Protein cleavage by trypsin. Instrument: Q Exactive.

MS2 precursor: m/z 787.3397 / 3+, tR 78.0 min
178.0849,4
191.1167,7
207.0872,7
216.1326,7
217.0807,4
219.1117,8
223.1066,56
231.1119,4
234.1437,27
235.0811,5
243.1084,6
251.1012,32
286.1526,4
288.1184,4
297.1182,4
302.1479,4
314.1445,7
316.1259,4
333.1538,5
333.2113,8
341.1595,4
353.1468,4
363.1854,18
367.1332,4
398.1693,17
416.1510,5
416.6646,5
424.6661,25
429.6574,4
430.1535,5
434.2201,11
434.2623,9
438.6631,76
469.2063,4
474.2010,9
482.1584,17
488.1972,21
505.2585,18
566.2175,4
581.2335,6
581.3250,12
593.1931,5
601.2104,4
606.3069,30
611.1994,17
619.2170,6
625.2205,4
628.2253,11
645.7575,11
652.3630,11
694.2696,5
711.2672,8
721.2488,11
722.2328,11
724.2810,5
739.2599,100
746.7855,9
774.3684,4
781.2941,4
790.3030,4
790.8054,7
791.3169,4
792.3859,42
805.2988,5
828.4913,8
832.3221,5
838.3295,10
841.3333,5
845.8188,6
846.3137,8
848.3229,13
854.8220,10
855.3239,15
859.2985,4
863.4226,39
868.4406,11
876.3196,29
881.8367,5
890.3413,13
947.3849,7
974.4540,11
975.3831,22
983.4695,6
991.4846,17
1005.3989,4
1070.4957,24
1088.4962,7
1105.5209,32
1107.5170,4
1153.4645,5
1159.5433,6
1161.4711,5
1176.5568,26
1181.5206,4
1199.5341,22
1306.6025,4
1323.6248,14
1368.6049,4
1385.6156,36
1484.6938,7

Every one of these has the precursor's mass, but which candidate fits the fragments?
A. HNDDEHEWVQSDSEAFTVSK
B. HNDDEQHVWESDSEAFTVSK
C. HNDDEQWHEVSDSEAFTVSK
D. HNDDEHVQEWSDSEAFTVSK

Choice B (HNDDEQHVWESDSEAFTVSK).

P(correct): 0.99
Explained peaks: 234.1437 y2, 333.2113 y3, 434.2623 y4, 581.3250 y5, 652.3630 y6, 868.4406 y8, 983.4695 y9, 1070.4957 y10, 1199.5341 y11, 1385.6156 y12, 1484.6938 y13, 367.1332 b3, 482.1584 b4, 611.1994 b5, 739.2599 b6, 876.3196 b7, 438.6631 b7²⁺, 975.3831 b8, 488.1972 b8²⁺, 1161.4711 b9, 581.2335 b9²⁺, 645.7575 b10²⁺, 746.7855 b12²⁺, 790.3030 b13²⁺, 854.8220 b14²⁺, 890.3413 b15²⁺, 216.1326 y2-H2O, 1181.5206 y11-H2O, 235.0811 b2-NH3, 593.1931 b5-H2O, 721.2488 b6-H2O, 722.2328 b6-NH3, 859.2985 b7-NH3, 429.6574 b7-H2O²⁺, 430.1535 b7-NH3²⁺, 781.2941 b13-H2O²⁺, 845.8188 b14-H2O²⁺, 846.3137 b14-NH3²⁺, 881.8367 b15-NH3²⁺, 1005.3989 b17-H2O²⁺, 711.2672 a6, 848.3229 a7, 191.1167 int. AF-CO, 217.0807 int. ES, 219.1117 int. AF, 286.1526 int. VW, 288.1184 int. SEA, 316.1259 int. WE, 790.8054 b13²⁺+i, 855.3239 b14²⁺+i
Further peaks fit a co-eluting peptide: SYFANQAWTAASEK [z=2] - 251.1012 b2, 363.1854 y3, 398.1693 b3, 434.2201 y4, 469.2063 b4, 505.2585 y5, 606.3069 y6, 792.3859 y7, 863.4226 y8, 991.4846 y9, 1105.5209 y10, 1176.5568 y11, 1323.6248 y12